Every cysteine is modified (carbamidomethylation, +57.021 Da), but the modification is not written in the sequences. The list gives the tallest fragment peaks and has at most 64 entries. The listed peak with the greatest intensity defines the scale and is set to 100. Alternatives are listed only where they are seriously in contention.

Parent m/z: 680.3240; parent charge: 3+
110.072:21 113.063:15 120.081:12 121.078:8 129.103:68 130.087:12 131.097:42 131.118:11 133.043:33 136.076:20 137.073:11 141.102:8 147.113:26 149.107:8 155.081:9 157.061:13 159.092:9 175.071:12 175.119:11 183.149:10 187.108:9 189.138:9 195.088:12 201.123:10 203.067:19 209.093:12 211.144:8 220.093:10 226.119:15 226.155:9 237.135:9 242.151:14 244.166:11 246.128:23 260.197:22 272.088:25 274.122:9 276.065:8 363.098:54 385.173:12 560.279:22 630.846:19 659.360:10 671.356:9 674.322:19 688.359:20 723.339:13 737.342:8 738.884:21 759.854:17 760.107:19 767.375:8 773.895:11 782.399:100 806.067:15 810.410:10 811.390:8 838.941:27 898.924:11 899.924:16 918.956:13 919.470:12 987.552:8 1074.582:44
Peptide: SDCISTDSVSNNEKIELK
Conf.: near certain, 99%
Modifications: only the fixed ones
Chemical formula: C82H139N23O35S
Theoretical neutral mass: 2037.9525 Da
Precursor mass error: -1.1 ppm
Share of listed intensity explained: 47%
Bond coverage: 10 of 17
Observed mass: 2037.950 Da
Order not fixed by the main ion series: S1-D2, S8-V9, N11-E16
Annotated peaks: 129.103 (y1-H2O) | 130.087 (y1-NH3) | 133.043 (imm. C(cam)) | 147.113 (y1) | 175.071 (a2) | 203.067 (b2) | 260.197 (y2) | 363.098 (b3) | 630.846 (y11++) | 674.322 (prec-H2O+++) | 688.359 (y12++) | 738.884 (y13++) | 782.399 (y14++) | 838.941 (y15++) | 918.956 (y16++) | 919.470 (y16++ 13C) | 987.552 (y8) | 1074.582 (y9)

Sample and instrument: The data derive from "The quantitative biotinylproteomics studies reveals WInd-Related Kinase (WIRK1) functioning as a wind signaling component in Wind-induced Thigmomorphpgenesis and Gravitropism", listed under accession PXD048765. Organism of origin: Arabidopsis thaliana. Experimental condition: material: aerial parts; treatment: wind 4 m/s for 5 min; genotype: MKK1-TurboID transgenic. MS used: Orbitrap Fusion Lumos.